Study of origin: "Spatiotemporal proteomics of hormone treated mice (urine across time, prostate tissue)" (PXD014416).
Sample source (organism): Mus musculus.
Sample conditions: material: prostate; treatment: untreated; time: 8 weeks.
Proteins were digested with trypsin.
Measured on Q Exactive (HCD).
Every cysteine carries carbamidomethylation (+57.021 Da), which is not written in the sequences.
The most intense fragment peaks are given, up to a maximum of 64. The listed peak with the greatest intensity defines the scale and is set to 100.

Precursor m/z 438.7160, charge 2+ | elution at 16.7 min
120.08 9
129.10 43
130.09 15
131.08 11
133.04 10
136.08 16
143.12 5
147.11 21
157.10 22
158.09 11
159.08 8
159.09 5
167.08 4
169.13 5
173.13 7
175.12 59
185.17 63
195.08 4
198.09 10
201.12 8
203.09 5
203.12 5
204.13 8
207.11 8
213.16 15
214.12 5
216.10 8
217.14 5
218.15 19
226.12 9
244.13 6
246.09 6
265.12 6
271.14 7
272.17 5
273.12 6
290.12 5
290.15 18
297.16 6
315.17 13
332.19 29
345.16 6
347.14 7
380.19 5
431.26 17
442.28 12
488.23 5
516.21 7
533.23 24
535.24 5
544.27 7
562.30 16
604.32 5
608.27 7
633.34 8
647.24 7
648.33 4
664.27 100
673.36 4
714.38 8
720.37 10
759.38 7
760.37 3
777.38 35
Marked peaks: 158.09 y1-17; 175.12 y1; 185.17 a2; 213.16 b2; 273.12 y2-17; 290.15 y2; 516.21 y4-17; 533.23 y4; 647.24 y5-17; 664.27 y5
Potential peptides:
1) VIMNEDR [0.98]
Precursor mass error: +0.4 ppm; Explained intensity: 37%; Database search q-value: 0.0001; From protein: Coagulation factor XIII A chain (F13a1, Q8BH61); Position in protein: 135-141; Taxon: Mus musculus; Order not shown by the fragments: V1-I2, N4-E5
Another precursor seems to contribute: VGSAMVNAK, 2+, precursor 438.73. Ions: 147.11 y1; 157.10 b2; 218.15 y2; 244.13 b3; 315.17 b4; 332.19 y3; 431.26 y4; 562.30 y5; 633.34 y6; 720.37 y7